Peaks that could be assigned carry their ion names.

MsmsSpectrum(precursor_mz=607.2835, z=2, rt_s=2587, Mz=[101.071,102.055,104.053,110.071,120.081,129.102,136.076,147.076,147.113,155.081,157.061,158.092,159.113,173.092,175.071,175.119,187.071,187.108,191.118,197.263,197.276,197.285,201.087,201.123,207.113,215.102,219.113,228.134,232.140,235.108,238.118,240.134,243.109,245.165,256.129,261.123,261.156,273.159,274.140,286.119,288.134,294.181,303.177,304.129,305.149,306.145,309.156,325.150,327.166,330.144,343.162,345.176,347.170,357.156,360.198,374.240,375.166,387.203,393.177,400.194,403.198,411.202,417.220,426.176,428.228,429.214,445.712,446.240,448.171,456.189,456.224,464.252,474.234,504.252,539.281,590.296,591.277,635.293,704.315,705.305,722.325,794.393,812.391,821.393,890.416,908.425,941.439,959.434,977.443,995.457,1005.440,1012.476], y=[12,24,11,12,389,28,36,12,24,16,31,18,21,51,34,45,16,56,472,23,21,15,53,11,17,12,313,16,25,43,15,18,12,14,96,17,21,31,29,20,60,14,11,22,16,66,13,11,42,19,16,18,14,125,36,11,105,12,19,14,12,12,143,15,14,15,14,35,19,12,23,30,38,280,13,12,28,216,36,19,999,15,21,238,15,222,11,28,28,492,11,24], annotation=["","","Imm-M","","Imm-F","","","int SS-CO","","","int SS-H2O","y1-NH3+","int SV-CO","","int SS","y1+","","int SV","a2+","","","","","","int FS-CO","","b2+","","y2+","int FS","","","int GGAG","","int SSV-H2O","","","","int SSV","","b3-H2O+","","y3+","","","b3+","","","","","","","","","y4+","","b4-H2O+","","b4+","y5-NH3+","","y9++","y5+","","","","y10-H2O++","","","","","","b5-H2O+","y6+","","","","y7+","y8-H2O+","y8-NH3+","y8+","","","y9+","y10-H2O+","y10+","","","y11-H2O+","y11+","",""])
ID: AFSSVSMSGGAGR - 0.99
Formula: C49H80N16O18S | Monoisotopic mass: 1212.5557 Da | Precursor mass error: -2.7 ppm | Protein: Keratin, type II cytoskeletal 4 (KRT4, P19013) | Protein positions: 29-41 | Residues whose order the peaks leave open: A1-F2

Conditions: Organism(s): Homo sapiens. Experimental condition: material: saliva; clinical group: healthy; fraction: 5. Peptides were fragmented with HCD.